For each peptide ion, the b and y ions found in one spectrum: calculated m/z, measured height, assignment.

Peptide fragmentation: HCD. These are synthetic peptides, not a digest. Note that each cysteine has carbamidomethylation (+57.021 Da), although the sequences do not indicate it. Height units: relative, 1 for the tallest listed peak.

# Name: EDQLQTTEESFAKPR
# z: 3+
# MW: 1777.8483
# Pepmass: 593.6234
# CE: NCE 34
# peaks
175.1190 (0.232) [y1]
236.1555 (0.028) [y4^2]
245.0768 (0.108) [b2]
272.1717 (0.997) [y2]
309.6897 (0.092) [y5^2]
353.2057 (0.152) [y6^2]
373.1354 (0.435) [b3]
400.2667 (0.396) [y3]
417.7271 (0.173) [y7^2]
471.3038 (0.691) [y4]
482.2484 (0.303) [y8^2]
486.2195 (0.070) [b4]
532.7722 (0.434) [y9^2]
583.2960 (0.864) [y10^2]
618.3722 (0.496) [y5]
647.3253 (0.266) [y11^2]
703.8674 (0.204) [y12^2]
705.4042 (1.000) [y6]
767.8966 (0.062) [y13^2]
825.4101 (0.027) [y14^2]
834.4468 (0.763) [y7]
963.4894 (0.508) [y8]
1064.5371 (0.436) [y9]
1165.5848 (0.371) [y10]
1293.6433 (0.037) [y11]
1406.7274 (0.027) [y12]
$$$$

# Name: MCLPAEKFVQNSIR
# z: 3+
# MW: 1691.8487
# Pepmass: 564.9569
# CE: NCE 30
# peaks
175.1190 (0.028) [y1]
288.2030 (0.006) [y2]
292.0784 (0.327) [b2]
358.7061 (0.003) [y6^2]
375.2350 (0.014) [y3]
405.1625 (0.058) [b3]
489.2780 (0.043) [y4]
496.2878 (0.031) [y8^2]
560.8091 (0.046) [y9^2]
596.3276 (0.069) [y10^2]
617.3365 (0.091) [y5]
644.8541 (1.000) [y11^2]
701.3961 (0.302) [y12^2]
716.4050 (0.107) [y6]
781.4114 (0.104) [y13^2]
863.4734 (0.173) [y7]
977.4583 (0.005) [b8]
991.5684 (0.052) [y8]
1120.6110 (0.036) [y9]
1191.6481 (0.027) [y10]
1288.7008 (0.032) [y11]
$$$$

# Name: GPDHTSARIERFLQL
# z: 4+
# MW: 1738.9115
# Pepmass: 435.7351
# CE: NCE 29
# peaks
132.1019 (0.365) [y1]
155.0815 (0.112) [b2]
204.0873 (0.052) [b4^2]
254.6112 (0.009) [b5^2]
260.1605 (0.009) [y2]
270.1085 (0.060) [b3]
407.1674 (0.054) [b4]
407.5425 (0.192) [b11^3]
411.6963 (0.023) [b8^2]
456.5653 (0.299) [b12^3]
490.9440 (0.137) [y12^3]
494.2600 (0.950) [b13^3]
529.2864 (0.384) [y13^3]
536.9462 (1.000) [b14^3]
561.6373 (0.197) [y14^3]
573.3431 (0.053) [y9^2]
616.8591 (0.253) [y10^2]
667.3830 (0.334) [y11^2]
735.9124 (0.056) [y12^2]
740.8864 (0.029) [b13^2]
793.4259 (0.048) [y13^2]
$$$$

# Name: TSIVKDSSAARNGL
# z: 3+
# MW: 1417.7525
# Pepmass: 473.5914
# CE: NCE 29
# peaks
132.1019 (0.110) [y1]
189.0870 (0.610) [b2]
189.1234 (0.040) [y2]
265.6559 (0.018) [y5^2]
301.1745 (0.046) [y6^2]
302.1711 (0.102) [b3]
303.1663 (0.026) [y3]
344.6905 (0.021) [y7^2]
401.2395 (0.034) [b4]
459.2674 (0.154) [y4]
509.7674 (0.992) [y10^2]
530.3045 (0.704) [y5]
558.8040 (0.016) [b11^2]
559.3016 (1.000) [y11^2]
601.3416 (0.542) [y6]
615.8437 (0.959) [y12^2]
644.3362 (0.093) [b13^2]
659.3597 (0.863) [y13^2]
688.3737 (0.220) [y7]
731.3934 (0.074) [b7]
775.4057 (0.305) [y8]
818.4254 (0.040) [b8]
890.4326 (0.636) [y9]
1018.5276 (0.232) [y10]
1117.5961 (0.043) [y11]
$$$$

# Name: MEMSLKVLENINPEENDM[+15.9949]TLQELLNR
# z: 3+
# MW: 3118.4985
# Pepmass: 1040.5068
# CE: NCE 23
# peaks
175.1190 (0.193) [y1]
261.0904 (0.162) [b2]
289.1619 (0.557) [y2]
392.1308 (0.039) [b3]
402.2459 (0.541) [y3]
479.1629 (0.036) [b4]
515.3300 (0.358) [y4]
588.2936 (0.141) [b10^2]
644.3726 (0.331) [y5]
701.8571 (0.102) [b12^2]
720.3419 (0.053) [b6]
772.4312 (0.395) [y6]
814.9048 (0.070) [b14^2]
819.4103 (0.162) [b7]
859.4067 (1.000) [y14^2]
885.5153 (0.112) [y7]
916.4282 (0.190) [y15^2]
932.4944 (0.159) [b8]
986.5629 (0.166) [y8]
1061.5370 (0.137) [b9]
1133.5983 (0.159) [y9]
1175.5798 (0.173) [b10]
1248.6252 (0.079) [y10]
1288.6639 (0.154) [b11]
1362.6682 (0.157) [y11]
1364.6947 (0.091) [y23^2]
1402.7069 (0.363) [b12]
1491.7108 (0.093) [y12]
1717.8062 (0.116) [y14]
$$$$

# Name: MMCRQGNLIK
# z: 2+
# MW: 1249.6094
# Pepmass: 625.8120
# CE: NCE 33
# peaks
147.1128 (0.761) [y1]
260.1969 (0.301) [y2]
263.0883 (0.074) [b2]
373.2809 (0.048) [y3]
423.1189 (0.027) [b3]
439.6751 (0.418) [b7^2]
487.3239 (0.033) [y4]
494.7715 (0.048) [y8^2]
496.2172 (0.412) [b8^2]
560.2917 (0.117) [y9^2]
579.2200 (0.048) [b4]
672.4039 (0.031) [y6]
707.2786 (0.045) [b5]
764.3000 (0.084) [b6]
878.3430 (0.588) [b7]
988.5356 (0.094) [y8]
991.4271 (1.000) [b8]
1104.5111 (0.481) [b9]
1119.5762 (0.051) [y9]
$$$$

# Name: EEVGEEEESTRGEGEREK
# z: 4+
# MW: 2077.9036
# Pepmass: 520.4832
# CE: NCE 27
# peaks
147.1128 (0.007) [y1]
259.0925 (0.124) [b2]
309.6639 (0.018) [y5^2]
358.1609 (0.012) [b3]
383.5267 (0.012) [y10^3]
402.6960 (0.004) [y7^2]
415.1823 (0.014) [b4]
426.5409 (0.020) [y11^3]
469.5551 (0.037) [y12^3]
480.7465 (0.005) [y8^2]
512.5693 (0.155) [y13^3]
531.2703 (0.039) [y9^2]
544.2249 (0.020) [b5]
555.5834 (0.090) [y14^3]
574.5906 (1.000) [y15^3]
574.7864 (0.153) [y10^2]
607.6134 (0.387) [y16^3]
618.3206 (0.019) [y5]
639.3077 (0.207) [y11^2]
650.6276 (0.005) [y17^3]
673.2675 (0.011) [b6]
703.8290 (0.187) [y12^2]
768.3502 (0.260) [y13^2]
802.3101 (0.006) [b7]
804.3846 (0.009) [y7]
832.8715 (0.029) [y14^2]
861.3823 (0.113) [y15^2]
$$$$